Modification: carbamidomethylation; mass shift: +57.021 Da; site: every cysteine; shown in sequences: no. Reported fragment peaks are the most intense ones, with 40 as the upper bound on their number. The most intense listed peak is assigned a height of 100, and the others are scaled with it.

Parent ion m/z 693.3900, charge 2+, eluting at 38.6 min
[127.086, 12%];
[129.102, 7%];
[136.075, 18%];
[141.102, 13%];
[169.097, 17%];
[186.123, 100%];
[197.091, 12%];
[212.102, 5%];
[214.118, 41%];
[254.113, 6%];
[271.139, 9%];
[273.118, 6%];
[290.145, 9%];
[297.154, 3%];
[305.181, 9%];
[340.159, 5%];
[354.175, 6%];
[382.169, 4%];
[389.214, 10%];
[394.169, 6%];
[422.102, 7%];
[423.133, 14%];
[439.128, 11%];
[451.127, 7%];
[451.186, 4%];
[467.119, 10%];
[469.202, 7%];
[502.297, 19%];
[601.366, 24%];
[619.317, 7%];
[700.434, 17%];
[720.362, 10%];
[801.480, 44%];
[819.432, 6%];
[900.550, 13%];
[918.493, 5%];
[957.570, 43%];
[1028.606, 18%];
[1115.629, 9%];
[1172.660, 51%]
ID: NVGSAGVTVVIVRD, secure
Modified residues: none
Chemical formula: C59H104N18O20
Matched intensity: 71%
Cleavages seen: 11 of 13
Source protein: Phosphoserine aminotransferase (PSAT1, Q9Y617)
Position in protein: 201-214
Precursor neutral mass: 1384.765 Da
Fragment assignments: a2 at 186.123; b2-NH3 at 197.091; b2 at 214.118; b3-NH3 at 254.113; b3 at 271.139; y2-NH3 at 273.118; y2 at 290.145; b4-H2O at 340.159; y3 at 389.214; b6-NH3 at 469.202; y4 at 502.297; y5 at 601.366; y6 at 700.434; y7 at 801.480; y8 at 900.550; y9 at 957.570; y10 at 1028.606; y11 at 1115.629; y12 at 1172.660

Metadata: The sample was taken from Homo sapiens. Ions fragmented via HCD.